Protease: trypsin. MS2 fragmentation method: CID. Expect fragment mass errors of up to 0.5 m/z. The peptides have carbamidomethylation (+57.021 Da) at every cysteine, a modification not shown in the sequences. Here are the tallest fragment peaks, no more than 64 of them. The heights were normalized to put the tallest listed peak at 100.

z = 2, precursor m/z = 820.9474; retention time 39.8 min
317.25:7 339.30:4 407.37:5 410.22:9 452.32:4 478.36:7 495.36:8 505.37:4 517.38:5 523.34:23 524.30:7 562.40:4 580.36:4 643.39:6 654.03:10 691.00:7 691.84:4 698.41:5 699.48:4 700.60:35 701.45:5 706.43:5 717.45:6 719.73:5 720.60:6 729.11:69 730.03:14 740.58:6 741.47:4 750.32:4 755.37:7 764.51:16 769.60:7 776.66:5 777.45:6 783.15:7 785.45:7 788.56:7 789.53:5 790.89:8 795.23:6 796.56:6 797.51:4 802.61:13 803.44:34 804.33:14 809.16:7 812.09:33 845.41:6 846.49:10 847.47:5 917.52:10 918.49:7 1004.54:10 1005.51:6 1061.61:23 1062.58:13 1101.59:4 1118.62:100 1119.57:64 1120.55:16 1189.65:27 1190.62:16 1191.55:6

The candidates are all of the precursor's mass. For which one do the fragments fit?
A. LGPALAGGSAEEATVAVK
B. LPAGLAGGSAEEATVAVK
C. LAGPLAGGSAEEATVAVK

Answer: C (LAGPLAGGSAEEATVAVK).

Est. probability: 0.99
Identified fragments: 317.25 y3, 339.30 b4, 452.32 b5, 495.36 a6, 505.37 b6-H2O, 517.38 y5, 523.34 b6, 524.30 b6 isotope, 562.40 b7-H2O, 580.36 b7, 700.60 y15 2+, 706.43 b9-H2O, 717.45 y7, 729.11 y16 2+, 764.51 y17 2+, 777.45 b10-H2O, 812.09 p-H2O 2+, 846.49 y8, 847.47 y8 isotope, 917.52 y9, 918.49 y9 isotope, 1004.54 y10, 1005.51 y10 isotope, 1061.61 y11, 1062.58 y11 isotope, 1101.59 y12-NH3, 1118.62 y12, 1119.57 y12 isotope, 1189.65 y13, 1190.62 y13 isotope